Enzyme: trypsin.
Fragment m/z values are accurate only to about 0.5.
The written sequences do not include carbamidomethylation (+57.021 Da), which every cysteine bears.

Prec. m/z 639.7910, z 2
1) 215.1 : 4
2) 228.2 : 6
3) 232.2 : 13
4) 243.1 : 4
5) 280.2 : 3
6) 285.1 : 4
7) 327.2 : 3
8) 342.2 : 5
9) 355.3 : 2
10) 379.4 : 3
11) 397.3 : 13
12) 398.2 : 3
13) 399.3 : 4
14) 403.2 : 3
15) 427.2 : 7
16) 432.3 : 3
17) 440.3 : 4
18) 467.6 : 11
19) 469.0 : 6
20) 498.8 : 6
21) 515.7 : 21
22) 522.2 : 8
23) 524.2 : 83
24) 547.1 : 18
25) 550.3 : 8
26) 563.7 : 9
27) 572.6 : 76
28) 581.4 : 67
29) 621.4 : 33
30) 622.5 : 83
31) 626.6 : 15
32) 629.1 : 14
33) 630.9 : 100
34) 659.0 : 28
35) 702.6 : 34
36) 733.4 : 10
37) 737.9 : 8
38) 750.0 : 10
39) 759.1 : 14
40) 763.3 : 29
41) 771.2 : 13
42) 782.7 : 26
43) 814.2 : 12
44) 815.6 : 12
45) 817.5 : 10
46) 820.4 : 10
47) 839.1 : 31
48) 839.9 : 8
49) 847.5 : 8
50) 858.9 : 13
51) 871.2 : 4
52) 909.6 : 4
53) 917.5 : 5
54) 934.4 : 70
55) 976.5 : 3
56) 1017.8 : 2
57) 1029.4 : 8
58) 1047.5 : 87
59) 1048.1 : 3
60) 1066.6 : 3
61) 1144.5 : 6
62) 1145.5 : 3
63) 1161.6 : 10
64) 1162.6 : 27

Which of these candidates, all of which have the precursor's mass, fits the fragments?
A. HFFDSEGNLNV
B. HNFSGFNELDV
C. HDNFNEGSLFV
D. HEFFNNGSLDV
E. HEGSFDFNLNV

A fits best. How many b and y ions match? 13 for A, 5 for B, 5 for C, 4 for D and 8 for E.

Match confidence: secure
Annotated peaks: 215.1 y2-NH3; 232.2 y2; 285.1 b2; 327.2 y3-H2O; 432.3 b3; 524.2 b9++; 547.1 b4; 581.4 b10++; 630.9 precursor-H2O++; 763.3 b6; 820.4 b7; 847.5 y8; 934.4 b8; 976.5 y9-H2O; 1029.4 b9-H2O; 1047.5 b9; 1144.5 b10-NH3; 1145.5 b10-NH3 isotope; 1161.6 b10